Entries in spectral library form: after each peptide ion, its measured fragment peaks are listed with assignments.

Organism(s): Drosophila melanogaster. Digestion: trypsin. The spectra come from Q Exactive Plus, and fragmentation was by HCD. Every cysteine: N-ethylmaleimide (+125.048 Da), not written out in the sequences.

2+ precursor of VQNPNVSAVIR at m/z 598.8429
84.045 | 6 "Imm-Q-NH3";
84.082 | 11;
86.097 | 47 "Imm-L/I";
87.056 | 5 "Imm-N";
88.040 | 2;
90.095 | 10;
95.056 | 5;
101.071 | 6 "Imm-Q";
102.056 | 6;
107.727 | 4;
110.072 | 14;
115.087 | 2;
117.103 | 30;
120.081 | 14;
129.066 | 3;
129.103 | 15;
130.087 | 4;
136.076 | 17;
137.104 | 2;
137.117 | 14;
143.118 | 2 "internal AV-CO";
147.113 | 9;
155.127 | 4;
157.134 | 3;
159.113 | 3 "internal VS-CO";
171.113 | 3 "internal AV";
173.129 | 4;
175.119 | 11 "y1+";
185.128 | 7;
185.165 | 4 "internal VI-CO";
187.108 | 2 "internal VS";
194.082 | 2;
197.129 | 2;
199.181 | 4;
200.103 | 3;
200.140 | 8 "a2+";
201.124 | 6;
211.108 | 29 "b2-NH3+";
212.103 | 6 "internal NP";
213.160 | 2 "internal VI";
215.139 | 2;
216.098 | 2;
221.092 | 3;
225.099 | 3;
226.083 | 5;
226.155 | 4;
228.135 | 97 "b2+";
229.120 | 3;
240.135 | 2;
242.150 | 3;
243.109 | 14 "internal QN";
243.135 | 3;
244.093 | 2;
244.166 | 26;
249.159 | 3;
288.204 | 5 "y2+";
307.175 | 4;
311.172 | 3 "internal PNV";
325.151 | 9 "b3-NH3+";
342.178 | 32 "b3+";
387.272 | 3 "y3+";
425.215 | 2 "internal NPNV";
428.257 | 19 "y8++";
438.223 | 3;
458.309 | 4 "y4+";
468.220 | 3;
468.253 | 6;
476.270 | 3 "y9-H2O++";
476.765 | 6 "y9-NH3++";
485.278 | 12 "y9++";
536.246 | 3 "b5-NH3+";
540.301 | 6 "y10-H2O++";
545.341 | 20 "y5+";
549.314 | 8;
563.295 | 5;
564.276 | 7;
568.305 | 2;
576.305 | 2;
581.304 | 19;
581.819 | 3;
590.331 | 5 "precursor-NH3++";
590.825 | 3;
613.344 | 3;
640.322 | 2;
644.410 | 8 "y6+";
728.371 | 4;
753.447 | 3;
758.452 | 7 "y7+";
803.387 | 3;
851.509 | 2;
852.517 | 5;
855.505 | 100 "y8+";
875.439 | 6;
923.587 | 5;
950.579 | 5;
951.583 | 19;
969.549 | 76 "y9+";
987.421 | 3;
1080.579 | 3 "y10-NH3+";
1108.577 | 16
Confidence: near certain

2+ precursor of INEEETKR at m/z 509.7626
72.082 | 1;
73.594 | 1;
74.061 | 1 "Imm-T";
84.082 | 3 "Imm-K-NH3";
86.097 | 100 "Imm-L/I";
86.123 | 1;
87.056 | 1 "Imm-N";
87.932 | 2;
88.040 | 1;
90.095 | 2;
97.240 | 3;
100.603 | 1;
102.056 | 3 "Imm-E";
110.072 | 2;
129.103 | 5;
137.117 | 3;
155.127 | 1;
175.119 | 10 "y1+";
183.113 | 7;
185.128 | 2;
200.140 | 4 "a2+";
211.108 | 7 "b2-NH3+";
216.098 | 1 "internal NE-CO";
228.135 | 28 "b2+";
244.093 | 4 "internal NE";
303.215 | 1 "y2+";
357.178 | 6 "b3+";
371.180 | 1;
373.136 | 2 "internal NEE";
387.194 | 4 "y6-H2O++";
396.199 | 6 "y6++";
404.263 | 5 "y3+";
435.210 | 3;
435.704 | 2;
444.708 | 8 "y7-NH3++";
453.221 | 44 "y7++";
458.705 | 3;
469.195 | 1 "b4-NH3+";
473.225 | 1;
486.220 | 1 "b4+";
492.246 | 3;
500.758 | 5 "precursor-H2O++";
501.250 | 17 "precursor-NH3++";
533.305 | 9 "y4+";
662.348 | 18 "y5+";
773.381 | 3 "y6-H2O+";
791.390 | 39 "y6+";
888.406 | 5 "y7-NH3+";
905.434 | 25 "y7+";
916.401 | 10
Confidence: near certain

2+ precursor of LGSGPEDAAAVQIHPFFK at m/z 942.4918
136.076 | 8;
137.117 | 6;
147.113 | 8 "y1+";
155.127 | 4;
157.134 | 10;
175.119 | 8;
180.102 | 6;
185.129 | 22;
201.124 | 5;
215.139 | 4;
227.103 | 7 "internal PE";
242.150 | 6 "internal QI";
244.166 | 5;
245.095 | 5;
261.128 | 7;
262.151 | 5;
276.171 | 4 "y2-H2O+";
284.124 | 5 "internal GPE";
284.197 | 7;
285.135 | 4;
294.182 | 14 "y2+";
297.156 | 5 "b4-H2O+";
342.130 | 7 "internal PED";
346.143 | 4;
371.193 | 6;
385.218 | 5;
392.198 | 6 "internal PFF";
441.250 | 9 "y3+";
468.173 | 6;
486.184 | 4;
513.274 | 9;
523.251 | 6 "b6-H2O+";
525.196 | 7;
538.303 | 100 "y4+";
541.263 | 5 "b6+";
543.326 | 10;
549.314 | 4;
598.254 | 4;
612.344 | 5;
620.267 | 5;
638.279 | 10 "b7-H2O+";
656.288 | 15 "b7+";
657.351 | 11;
667.269 | 5;
675.363 | 35 "y5+";
709.315 | 12 "b8-H2O+";
727.330 | 7 "b8+";
740.878 | 5;
741.377 | 7;
760.433 | 5;
760.938 | 8;
780.352 | 12 "b9-H2O+";
785.408 | 28 "y14++";
787.734 | 5;
788.457 | 13;
789.440 | 5;
791.070 | 5;
798.363 | 10 "b9+";
798.427 | 5;
813.919 | 19 "y15++";
848.429 | 6 "y16-H2O++";
851.391 | 10 "b10-H2O+";
857.435 | 16 "y16++";
857.937 | 18 "y16++ M+1";
869.395 | 9 "b10+";
869.938 | 7;
885.945 | 14 "y17++";
894.988 | 24;
898.493 | 6;
899.483 | 9 "y7-NH3+";
913.450 | 10;
916.506 | 40 "y7+";
924.479 | 7;
925.462 | 4;
933.484 | 19 "precursor-H2O++";
933.986 | 24 "precursor-H2O++ M+1";
950.455 | 7 "b11-H2O+";
968.467 | 13 "b11+";
1015.573 | 41 "y8+";
1026.531 | 4;
1086.611 | 44 "y9+";
1096.531 | 6 "b12+";
1101.641 | 4;
1111.575 | 4;
1141.560 | 6;
1157.650 | 39 "y10+";
1191.602 | 5 "b13-H2O+";
1209.611 | 8 "b13+";
1228.686 | 34 "y11+";
1318.676 | 5 "a14+";
1343.716 | 21 "y12+";
1346.673 | 35 "b14+";
1404.681 | 7;
1472.755 | 4 "y13+";
1473.761 | 5 "y13+ M+1";
1481.740 | 5;
1500.662 | 7;
1569.817 | 7 "y14+";
1570.812 | 9 "y14+ M+1";
1601.704 | 12
Confidence: near certain

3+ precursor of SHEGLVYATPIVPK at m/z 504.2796
110.072 | 46 "Imm-H";
119.050 | 6;
120.081 | 36;
128.107 | 10;
129.103 | 29 "y1-H2O+";
130.087 | 13 "y1-NH3+";
131.082 | 9;
136.076 | 100 "Imm-Y";
137.117 | 27;
147.113 | 23 "y1+";
157.134 | 26;
159.076 | 9;
175.119 | 7;
183.150 | 22;
185.128 | 21;
197.129 | 6;
200.103 | 10;
201.123 | 7;
207.113 | 17;
211.144 | 22;
219.149 | 17;
225.098 | 16 "b2+";
226.155 | 10 "y2-H2O+";
235.108 | 12;
241.082 | 8;
243.158 | 21;
244.166 | 65 "y2+";
247.144 | 7;
252.180 | 7;
253.093 | 11;
257.140 | 42;
257.160 | 9;
258.144 | 60;
275.171 | 23;
277.189 | 31 "y5++";
285.135 | 44;
296.159 | 20;
299.062 | 10;
310.213 | 14 "internal PIV";
314.170 | 13;
318.708 | 10 "y6-H2O++";
327.713 | 8 "y6++";
335.190 | 39;
339.203 | 16;
343.234 | 14 "y3+";
354.142 | 10 "b3+";
362.703 | 13;
370.708 | 11;
376.149 | 7;
382.150 | 10;
388.256 | 7;
391.154 | 19;
392.153 | 8;
400.162 | 10;
411.162 | 11 "b4+";
411.261 | 8 "internal TPIV";
415.215 | 6;
434.738 | 11;
435.758 | 12 "y8-H2O++";
437.214 | 7 "internal HEGL";
485.309 | 77;
485.746 | 6;
488.206 | 7;
494.208 | 18;
496.252 | 17 "a5+";
513.245 | 10;
519.257 | 6 "b10-H2O++";
524.247 | 48 "b5+";
534.255 | 14;
553.371 | 51 "y5+";
556.287 | 8;
584.283 | 30;
595.322 | 14 "a6+";
596.341 | 24;
605.304 | 6 "b6-H2O+";
614.350 | 17;
623.315 | 66 "b6+";
647.339 | 7;
654.419 | 20 "y6+";
655.321 | 13;
697.367 | 41;
707.445 | 9 "y7-H2O+";
718.390 | 8;
719.392 | 32;
720.394 | 75;
725.383 | 17;
725.455 | 20 "y7+";
742.407 | 15;
756.474 | 9;
761.382 | 27;
768.405 | 32;
786.377 | 21 "b7+";
813.447 | 9;
829.422 | 12 "a8+";
857.415 | 15 "b8+";
868.468 | 18;
869.560 | 6;
870.499 | 8;
888.517 | 10 "y8+";
896.460 | 11
Confidence: near certain

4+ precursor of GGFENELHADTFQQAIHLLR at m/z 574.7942
169.134 | 10;
173.129 | 14;
175.119 | 28 "y1+";
177.102 | 38;
185.128 | 14;
185.165 | 15;
197.129 | 28;
199.181 | 16;
201.124 | 17;
205.097 | 10;
209.103 | 13;
211.144 | 14;
211.181 | 18;
215.139 | 30;
227.175 | 11;
239.066 | 16;
239.176 | 15;
243.134 | 23;
244.093 | 19;
249.123 | 35;
251.150 | 12;
262.119 | 22 "b3+";
268.211 | 13;
269.677 | 24 "y4++";
277.119 | 30;
288.203 | 16 "y2+";
310.213 | 10;
322.188 | 35 "internal LHA";
324.228 | 10;
326.219 | 11 "y5++";
333.188 | 17;
343.197 | 25;
391.160 | 10 "b4+";
401.287 | 27 "y3+";
402.707 | 10;
446.272 | 17;
447.235 | 17;
456.281 | 19;
462.690 | 10;
481.287 | 12 "y8-NH3++";
503.294 | 34;
506.914 | 11;
513.302 | 48;
514.262 | 27;
517.281 | 24 "y13+++";
524.246 | 14;
525.913 | 10;
526.246 | 16;
528.247 | 53;
538.346 | 72 "y4+";
546.280 | 13 "y18++++";
546.533 | 24 "y18++++ M+1";
546.784 | 15 "y18++++ M+2";
554.974 | 19 "y14+++";
555.309 | 23 "y14+++ M+1";
566.370 | 20;
577.771 | 15;
591.986 | 12;
597.989 | 11 "y15+++";
613.854 | 12 "y10++";
627.346 | 77;
628.292 | 40;
630.329 | 17;
636.003 | 77 "y16+++";
638.290 | 58;
650.365 | 26;
651.430 | 51 "y5+";
660.372 | 29;
667.341 | 11;
671.370 | 13 "y11++";
673.014 | 60;
673.347 | 82;
679.018 | 74 "y17+++";
679.352 | 100 "y17+++ M+1";
684.835 | 26;
692.301 | 10;
706.886 | 34 "y12++";
709.327 | 47;
722.468 | 53 "y6+";
728.040 | 14 "y18+++";
728.377 | 23 "y18+++ M+1";
740.431 | 48;
775.416 | 52 "y13++";
775.917 | 54 "y13++ M+1";
790.470 | 10;
791.866 | 26;
798.439 | 12;
803.394 | 13;
831.957 | 12 "y14++";
850.526 | 43 "y7+";
856.395 | 37;
869.473 | 91;
893.461 | 31;
911.518 | 28;
939.533 | 15;
940.394 | 18;
978.586 | 14 "y8+";
985.437 | 17;
1016.543 | 14;
1057.466 | 10
Confidence: near certain